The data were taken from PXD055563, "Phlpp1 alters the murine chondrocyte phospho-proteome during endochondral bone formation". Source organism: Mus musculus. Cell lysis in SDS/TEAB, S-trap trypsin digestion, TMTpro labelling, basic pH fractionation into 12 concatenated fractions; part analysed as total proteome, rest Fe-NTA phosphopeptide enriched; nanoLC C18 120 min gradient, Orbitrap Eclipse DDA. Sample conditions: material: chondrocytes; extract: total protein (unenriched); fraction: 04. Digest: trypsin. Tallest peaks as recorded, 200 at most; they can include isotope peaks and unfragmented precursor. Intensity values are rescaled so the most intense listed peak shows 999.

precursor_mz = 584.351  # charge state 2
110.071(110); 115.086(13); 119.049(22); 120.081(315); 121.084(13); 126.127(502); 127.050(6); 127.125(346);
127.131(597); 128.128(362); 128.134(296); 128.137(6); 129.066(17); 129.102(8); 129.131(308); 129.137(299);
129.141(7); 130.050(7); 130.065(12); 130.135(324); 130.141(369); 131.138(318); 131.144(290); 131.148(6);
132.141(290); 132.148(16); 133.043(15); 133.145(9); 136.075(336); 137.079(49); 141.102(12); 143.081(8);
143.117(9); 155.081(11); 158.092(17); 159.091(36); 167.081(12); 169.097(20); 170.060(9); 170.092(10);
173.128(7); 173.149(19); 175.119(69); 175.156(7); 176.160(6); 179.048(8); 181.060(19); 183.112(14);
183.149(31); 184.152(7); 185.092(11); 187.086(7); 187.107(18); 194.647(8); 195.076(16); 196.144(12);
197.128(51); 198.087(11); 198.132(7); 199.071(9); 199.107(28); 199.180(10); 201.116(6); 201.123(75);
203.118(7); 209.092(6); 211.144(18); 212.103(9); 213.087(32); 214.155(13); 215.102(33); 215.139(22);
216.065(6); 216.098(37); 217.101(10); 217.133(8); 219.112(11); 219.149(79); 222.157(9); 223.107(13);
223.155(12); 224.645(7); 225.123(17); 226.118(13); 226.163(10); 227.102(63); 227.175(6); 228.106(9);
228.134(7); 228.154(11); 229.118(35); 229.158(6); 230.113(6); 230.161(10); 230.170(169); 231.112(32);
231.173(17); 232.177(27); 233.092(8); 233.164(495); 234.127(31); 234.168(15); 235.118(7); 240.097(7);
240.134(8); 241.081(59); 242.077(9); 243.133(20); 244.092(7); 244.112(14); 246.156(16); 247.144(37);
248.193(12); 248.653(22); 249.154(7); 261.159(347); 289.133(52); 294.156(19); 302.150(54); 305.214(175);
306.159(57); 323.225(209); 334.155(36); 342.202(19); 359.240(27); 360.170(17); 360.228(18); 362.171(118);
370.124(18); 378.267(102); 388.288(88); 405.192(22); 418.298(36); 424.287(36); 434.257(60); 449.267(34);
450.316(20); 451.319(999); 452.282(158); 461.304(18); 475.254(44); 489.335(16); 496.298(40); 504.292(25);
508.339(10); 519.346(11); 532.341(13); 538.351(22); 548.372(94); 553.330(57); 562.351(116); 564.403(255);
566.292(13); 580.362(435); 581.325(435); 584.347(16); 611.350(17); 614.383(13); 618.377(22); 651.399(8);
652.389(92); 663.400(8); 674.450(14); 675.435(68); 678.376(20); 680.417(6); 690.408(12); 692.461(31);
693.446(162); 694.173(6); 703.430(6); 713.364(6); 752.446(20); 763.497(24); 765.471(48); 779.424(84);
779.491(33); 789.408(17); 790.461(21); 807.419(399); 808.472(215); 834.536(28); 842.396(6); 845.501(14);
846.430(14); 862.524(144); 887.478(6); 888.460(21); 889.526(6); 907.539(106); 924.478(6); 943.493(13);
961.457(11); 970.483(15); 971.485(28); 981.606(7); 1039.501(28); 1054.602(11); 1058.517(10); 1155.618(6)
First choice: IFVDIEK(tmtpro)
Conf.: probable
Mods: a TMTpro tag on K7; Formula: C49[13C]7H91N9[15N]2O15; Explained intensity: 59%; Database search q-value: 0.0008; Source protein: Glycogen phosphorylase, liver form (Pygl, Q9ET01); Residues: 353-359; Organism: Mus musculus; Observed mass: 1166.687 Da; Residues whose order the peaks leave open: none
Fragment annotation: 451.319 (y_1), 580.362 (y_2), 693.446 (y_3), 808.472 (y_4), 907.539 (y_5), 1054.602 (y_6), 261.159 (b_2), 360.228 (b_3), 475.254 (b_4), 562.351 (y_2-H2O), 675.435 (y_3-H2O), 790.461 (y_4-H2O), 889.526 (y_5-H2O), 233.164 (a_2), 584.347 (parent^2+), 362.171 (internal FVD), 120.081 (F immonium), 305.214 (whole tag), 126.127 (reporter), 127.125 (reporter), 127.131 (reporter), 128.128 (reporter), 128.134 (reporter), 128.137 (reporter), 129.131 (reporter), 129.137 (reporter), 129.141 (reporter), 130.135 (reporter), 130.141 (reporter), 131.138 (reporter), 131.144 (reporter), 131.148 (reporter), 132.141 (reporter), 132.148 (reporter), 133.145 (reporter), 121.084 (F immonium M+1), 234.168 (a_2 M+1)